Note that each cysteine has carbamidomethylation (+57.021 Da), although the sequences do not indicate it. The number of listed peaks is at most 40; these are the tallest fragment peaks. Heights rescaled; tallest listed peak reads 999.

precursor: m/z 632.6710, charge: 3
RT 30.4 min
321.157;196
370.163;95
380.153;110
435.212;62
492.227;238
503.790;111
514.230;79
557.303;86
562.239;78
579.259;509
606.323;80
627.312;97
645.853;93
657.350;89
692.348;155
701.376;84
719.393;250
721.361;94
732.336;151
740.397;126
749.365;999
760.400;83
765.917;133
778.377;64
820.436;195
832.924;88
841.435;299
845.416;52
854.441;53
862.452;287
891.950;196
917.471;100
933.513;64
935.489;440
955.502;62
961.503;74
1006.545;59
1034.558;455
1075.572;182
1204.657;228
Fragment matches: {"y2 +K(me)C": 321.157, "y3 +N": 435.212, "y4 +G": 492.227, "y5 +S": 579.259, "y6 +L": 692.348, "y7 +G": 749.365, "y8 +I": 862.452, "y9 +V": 961.503, "y10 +N": 1075.572, "y12(2+) +SK": 645.853, "y15(2+) +YDL": 841.435, "y16(2+) +T": 891.950, "b5": 606.323, "b8 +SKN": 935.489, "b9 +V": 1034.558, "b11 +IG": 1204.657, "y5-17": 562.239, "y7-17": 732.336, "y8-17": 845.416, "y15-17(2+)": 832.924, "b8-18": 917.471}
Peptide call: ITYDLSKNVIGLSGNK(me)C
ID confidence: 0.90
Elemental formula: C82H138N22O27S | Calculated monoisotopic mass: 1894.9822 Da | Explained intensity: 72% | Backbone bonds with an ion: 12 of 16

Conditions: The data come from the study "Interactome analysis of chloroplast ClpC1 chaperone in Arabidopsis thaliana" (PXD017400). Taxonomy: Arabidopsis thaliana. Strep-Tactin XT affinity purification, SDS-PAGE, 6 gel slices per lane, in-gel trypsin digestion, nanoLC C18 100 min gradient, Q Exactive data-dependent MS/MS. The digestion used trypsin. Note that the instrument was Q Exactive.